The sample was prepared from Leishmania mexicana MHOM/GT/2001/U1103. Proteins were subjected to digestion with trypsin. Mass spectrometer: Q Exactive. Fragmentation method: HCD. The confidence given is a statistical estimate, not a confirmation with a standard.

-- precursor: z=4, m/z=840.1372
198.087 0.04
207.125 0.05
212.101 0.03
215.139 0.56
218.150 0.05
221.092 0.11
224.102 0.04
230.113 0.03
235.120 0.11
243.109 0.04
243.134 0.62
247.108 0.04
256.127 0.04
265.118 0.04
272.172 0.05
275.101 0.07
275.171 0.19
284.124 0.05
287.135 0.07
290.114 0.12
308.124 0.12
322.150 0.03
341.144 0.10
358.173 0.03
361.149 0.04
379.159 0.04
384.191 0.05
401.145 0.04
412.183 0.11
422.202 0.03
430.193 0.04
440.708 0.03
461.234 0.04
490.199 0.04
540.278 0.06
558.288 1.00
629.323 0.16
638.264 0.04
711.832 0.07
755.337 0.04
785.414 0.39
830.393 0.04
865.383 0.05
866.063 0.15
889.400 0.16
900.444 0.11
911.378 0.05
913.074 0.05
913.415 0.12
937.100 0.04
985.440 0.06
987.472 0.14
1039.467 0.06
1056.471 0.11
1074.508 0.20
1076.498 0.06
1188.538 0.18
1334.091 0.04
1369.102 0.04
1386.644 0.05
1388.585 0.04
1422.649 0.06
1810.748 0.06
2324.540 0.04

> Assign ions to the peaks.
558.288 y(6)
243.134 b(2)
215.139 a(2)
785.414 y(9)
1074.508 y(12)
275.171 y(3)
1188.538 y(13)
629.323 y(7)
889.400 y(28)^3+
987.472 y(11)
290.114 int YGS-H2O
913.415 y(29)^3+ isotope
308.124 int YGS
412.183 int PGEGA
221.092 int YG
235.120 int PH
900.444 y(10)
341.144 int PGEG
287.135 int GSAA
711.832 y(15)^2+
985.440 b(31)^3+
1076.498 y(22)^2+
1039.467 y(21)-NH3^2+
540.278 y(6)-H2O
1422.649 y(15)
865.383 b(18)-H2O^2+
913.074 y(29)^3+
207.125 int PH-CO
284.124 int PGE
218.150 y(2)
755.337 y(16)^2+
1369.102 y(29)^2+
379.159 int YGSA
461.234 y(5)
430.193 int QEAT
322.150 int SPH
212.101 int SAA-H2O
230.113 int SAA

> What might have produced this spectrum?
1. IEYGSAAAGGAEEGRQEATSPHNSSN(+0.98)GVAPGEGAK: almost certain

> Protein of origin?
Uncharacterized protein (LMXM_02_0550, E9AJL7), residues 70 to 104.